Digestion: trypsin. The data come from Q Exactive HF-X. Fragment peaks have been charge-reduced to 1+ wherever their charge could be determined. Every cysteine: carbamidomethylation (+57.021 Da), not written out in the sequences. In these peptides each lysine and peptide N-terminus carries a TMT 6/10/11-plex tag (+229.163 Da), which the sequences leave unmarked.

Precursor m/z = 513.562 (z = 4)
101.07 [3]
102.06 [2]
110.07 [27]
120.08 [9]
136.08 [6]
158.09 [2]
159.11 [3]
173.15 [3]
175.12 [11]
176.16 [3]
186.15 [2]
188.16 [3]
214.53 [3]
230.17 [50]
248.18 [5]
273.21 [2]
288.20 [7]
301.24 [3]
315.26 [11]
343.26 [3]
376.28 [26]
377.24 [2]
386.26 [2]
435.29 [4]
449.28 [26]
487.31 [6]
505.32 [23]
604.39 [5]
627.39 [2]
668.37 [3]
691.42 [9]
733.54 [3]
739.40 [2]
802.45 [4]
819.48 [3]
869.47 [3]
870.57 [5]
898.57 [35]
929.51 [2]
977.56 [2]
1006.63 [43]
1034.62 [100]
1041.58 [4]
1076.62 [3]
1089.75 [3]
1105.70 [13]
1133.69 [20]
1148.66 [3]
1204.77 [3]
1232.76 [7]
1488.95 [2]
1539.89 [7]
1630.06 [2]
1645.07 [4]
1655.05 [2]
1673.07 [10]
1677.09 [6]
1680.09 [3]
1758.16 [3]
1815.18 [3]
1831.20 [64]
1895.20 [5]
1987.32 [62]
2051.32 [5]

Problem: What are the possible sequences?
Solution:
- FYKHVVQSVEK: firm

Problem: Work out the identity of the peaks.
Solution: imm. Q = 101.07 | imm. E = 102.06 | imm. H = 110.07 | imm. F = 120.08 | imm. Y = 136.08 | tag ion = 230.17 | y1 = 376.28 | b1 = 377.24 | b3++ = 449.28 | y2-H2O = 487.31 | y2 = 505.32 | y3 = 604.39 | y4 = 691.42 | y5-NH3 = 802.45 | y5 = 819.48 | a4 = 1006.63 | b4 = 1034.62 | a5 = 1105.70 | b5 = 1133.69 | a6 = 1204.77 | b6 = 1232.76

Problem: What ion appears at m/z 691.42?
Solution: m/z 691.42 is identified as y4, representing the last 4 residues (SVEK), charge 1+.

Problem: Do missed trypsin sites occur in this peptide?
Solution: Yes, 1: after K3.